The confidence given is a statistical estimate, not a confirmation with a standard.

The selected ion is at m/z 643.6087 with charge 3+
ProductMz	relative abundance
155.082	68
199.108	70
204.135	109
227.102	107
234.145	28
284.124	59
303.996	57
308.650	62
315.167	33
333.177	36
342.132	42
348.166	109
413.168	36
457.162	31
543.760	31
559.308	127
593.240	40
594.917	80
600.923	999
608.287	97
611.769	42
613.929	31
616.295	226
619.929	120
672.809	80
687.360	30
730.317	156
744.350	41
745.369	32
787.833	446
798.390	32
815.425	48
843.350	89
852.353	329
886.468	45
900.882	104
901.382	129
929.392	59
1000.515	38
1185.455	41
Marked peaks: int GP at 155.08 | int PE-CO at 199.11 | y2+ at 204.14 | int PE at 227.10 | int GPE at 284.12 | y6++ at 308.65 | y3-H2O+ at 315.17 | y3+ at 333.18 | int PED at 342.13 | int PGEE at 413.17 | y11++ at 543.76 | b11++ at 593.24 | y17+++ at 600.92 | y12++ at 608.29 | y6+ at 616.30 | y18+++ at 619.93 | y13++ at 672.81 | y14++ at 730.32 | y8+ at 744.35 | y15++ at 787.83 | y16-H2O++ at 843.35 | y16++ at 852.35 | y17++ at 900.88 | y17++ isotope at 901.38 | y18++ at 929.39 | b11+ at 1185.46
Match: AGPEDDEERGEGAPGEEGK (99%)
Mods: none; Formula: C76H117N23O36; Precursor mass error: +0.6 ppm; Explained intensity: 83%; Cleavages seen: 12 of 18; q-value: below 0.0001; Precursor neutral mass: 1927.804 Da; Residues whose order the peaks leave open: R9-E11, G12-A13, P14-E16, G18-K19

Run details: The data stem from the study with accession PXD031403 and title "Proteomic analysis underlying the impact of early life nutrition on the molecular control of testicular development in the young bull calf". In terms of species, the sample is from Bos taurus. Holstein bull calves were fed a high or moderate plane of nutrition for the first 12 weeks of life. Testes parenchyma proteomes were compared to see how early life nutrition affects testicular development. Sample conditions: material: testes parenchyma. The digestion used trypsin. Acquired on Q Exactive with HCD.